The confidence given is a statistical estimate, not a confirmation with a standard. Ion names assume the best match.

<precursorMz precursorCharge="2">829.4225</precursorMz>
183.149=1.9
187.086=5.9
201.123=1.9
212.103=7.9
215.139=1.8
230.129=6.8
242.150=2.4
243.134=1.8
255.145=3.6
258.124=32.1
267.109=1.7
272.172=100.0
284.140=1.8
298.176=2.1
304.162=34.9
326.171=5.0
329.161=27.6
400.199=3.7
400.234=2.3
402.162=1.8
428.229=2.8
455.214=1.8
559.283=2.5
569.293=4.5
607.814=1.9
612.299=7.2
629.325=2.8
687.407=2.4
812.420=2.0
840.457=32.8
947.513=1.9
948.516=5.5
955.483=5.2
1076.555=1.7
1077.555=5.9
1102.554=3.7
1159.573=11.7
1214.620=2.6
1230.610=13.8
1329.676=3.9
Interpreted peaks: 272.172 [y2], 559.283 [y5], 840.457 [y8], 955.483 [y9], 1102.554 [y10], 1159.573 [y11], 1230.610 [y12], 1329.676 [y13], 258.124 [b2], 329.161 [b3], 428.229 [b4], 255.145 [y2-NH3], 230.129 [a2], 400.234 [a4], 215.139 [internal IT], 242.150 [internal AVA], 569.293 [internal PAITAD]
Putative peptide: AWAVAGFDPAITADPR - almost certain
PTMs: none
Explained intensity: 71%
Bond coverage: 9 of 15
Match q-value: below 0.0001
Source protein: Phosphoenolpyruvate carboxylase (ppc, Q8KBZ2)
Location: 219-234

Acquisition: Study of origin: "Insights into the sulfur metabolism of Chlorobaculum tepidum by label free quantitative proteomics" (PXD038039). The material is from Chlorobaculum tepidum TLS. The protease here was trypsin. The spectra were recorded with HCD fragmentation.